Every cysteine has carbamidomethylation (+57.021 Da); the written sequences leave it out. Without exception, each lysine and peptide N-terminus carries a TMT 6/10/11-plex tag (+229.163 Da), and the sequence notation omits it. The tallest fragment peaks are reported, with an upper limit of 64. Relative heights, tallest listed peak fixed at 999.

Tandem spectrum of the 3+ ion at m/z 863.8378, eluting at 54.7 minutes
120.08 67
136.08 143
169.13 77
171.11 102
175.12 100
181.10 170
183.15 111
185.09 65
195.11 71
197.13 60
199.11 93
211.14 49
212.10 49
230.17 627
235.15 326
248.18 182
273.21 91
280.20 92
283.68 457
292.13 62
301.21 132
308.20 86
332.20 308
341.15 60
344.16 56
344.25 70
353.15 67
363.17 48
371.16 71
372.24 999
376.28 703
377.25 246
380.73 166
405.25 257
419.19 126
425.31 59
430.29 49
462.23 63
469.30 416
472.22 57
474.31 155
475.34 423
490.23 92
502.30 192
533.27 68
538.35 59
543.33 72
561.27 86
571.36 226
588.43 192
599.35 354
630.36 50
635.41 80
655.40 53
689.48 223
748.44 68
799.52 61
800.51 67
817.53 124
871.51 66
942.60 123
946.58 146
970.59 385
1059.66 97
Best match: AAPPPPPIPTYGAALEQTLVK [almost certain]
Modified residues: only the fixed ones | Molecular formula: C116[13C]8H199N25[15N]2O32 | Calculated monoisotopic mass: 2588.4984 Da | Explained intensity: 66% | Backbone bonds with an ion: 11 of 20 | Protein match: RNA binding protein fox-1 homolog (Rbfox3, A6HL63) | Location: 240-260 | Protein's organism: Rattus norvegicus | Neutral mass: 2588.492 Da | Order not fixed by the main ion series: P4-I8, P9-A14
Matched peaks: y1 = 376.28 | y2 = 475.34 | y3 = 588.43 | y4 = 689.48 | y5 = 817.53 | y6 = 946.58 | y7 = 1059.66 | b1 = 301.21 | b2 = 372.24 | b3 = 469.30 | b8 = 970.59 | y5-H2O = 799.52 | y5-NH3 = 800.51 | a1 = 273.21 | a2 = 344.25 | a8 = 942.60 | internal-PT-CO = 171.11 | internal-PT-H2O = 181.10 | internal-PI-CO = 183.15 | internal-PP = 195.11 | internal-PT = 199.11 | internal-PI = 211.14 | internal-YGA = 292.13 | internal-PPI = 308.20 | internal-YGAA = 363.17 | internal-PPPI = 405.25 | internal-PTYG = 419.19 | internal-PTYGA = 490.23 | internal-PPPPI = 502.30 | internal-PTYGAA = 561.27 | internal-PPPPPI = 599.35 | imm(Y) = 136.08 | tag ion = 230.17

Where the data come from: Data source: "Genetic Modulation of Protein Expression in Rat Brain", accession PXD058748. The sample was sourced from Rattus norvegicus. Sample details: material: whole brain. The digestion used trypsin. The mass spectrometer used was Orbitrap Fusion, with HCD as the fragmentation method.